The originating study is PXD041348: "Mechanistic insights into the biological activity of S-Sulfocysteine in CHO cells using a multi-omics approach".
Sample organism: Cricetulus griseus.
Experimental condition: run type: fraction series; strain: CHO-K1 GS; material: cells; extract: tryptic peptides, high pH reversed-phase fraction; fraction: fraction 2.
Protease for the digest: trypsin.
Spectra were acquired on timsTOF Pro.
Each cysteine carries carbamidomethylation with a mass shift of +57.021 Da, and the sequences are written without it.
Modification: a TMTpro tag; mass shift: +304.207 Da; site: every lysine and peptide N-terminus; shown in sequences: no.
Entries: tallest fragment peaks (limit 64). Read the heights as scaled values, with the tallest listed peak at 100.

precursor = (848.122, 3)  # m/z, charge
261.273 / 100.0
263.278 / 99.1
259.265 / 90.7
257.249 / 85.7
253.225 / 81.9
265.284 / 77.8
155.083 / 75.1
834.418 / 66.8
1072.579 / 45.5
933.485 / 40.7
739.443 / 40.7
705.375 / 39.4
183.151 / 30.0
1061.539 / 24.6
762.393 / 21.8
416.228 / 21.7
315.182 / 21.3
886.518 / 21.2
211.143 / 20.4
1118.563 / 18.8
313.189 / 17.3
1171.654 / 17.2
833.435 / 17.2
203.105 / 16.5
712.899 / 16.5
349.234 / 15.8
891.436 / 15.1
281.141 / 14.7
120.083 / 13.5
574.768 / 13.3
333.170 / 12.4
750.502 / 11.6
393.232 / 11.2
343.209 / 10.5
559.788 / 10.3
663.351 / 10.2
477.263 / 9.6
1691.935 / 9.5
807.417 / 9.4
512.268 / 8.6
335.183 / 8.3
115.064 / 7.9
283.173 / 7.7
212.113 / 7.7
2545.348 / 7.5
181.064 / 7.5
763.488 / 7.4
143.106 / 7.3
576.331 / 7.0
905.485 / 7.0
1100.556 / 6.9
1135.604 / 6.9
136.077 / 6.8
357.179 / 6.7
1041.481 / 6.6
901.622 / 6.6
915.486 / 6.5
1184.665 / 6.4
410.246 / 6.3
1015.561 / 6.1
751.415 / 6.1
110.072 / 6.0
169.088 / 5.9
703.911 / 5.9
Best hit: GDVEEVQGPGVVGEFPIISPGR (secure, 99%)
Calculated mass: 2541.3400 Da
Bonds covered: 13 of 21
Precursor neutral mass: 2541.344 Da
Annotated peaks:
b_5 834.418
y_10 1072.579
b_6 933.485
y_7 739.443
b_4 705.375
b_7 1061.539
y_4 416.228
y_8 886.518
b_8 1118.563
y_6-17(2+) 313.189
y_11 1171.654
y_14(2+) 712.899
imm. F 120.083
b_2 477.263
b_3 576.331
a_6 905.485
b_8-18 1100.556
int(EVQ) 357.179
b_6-18 915.486
y_9 1015.561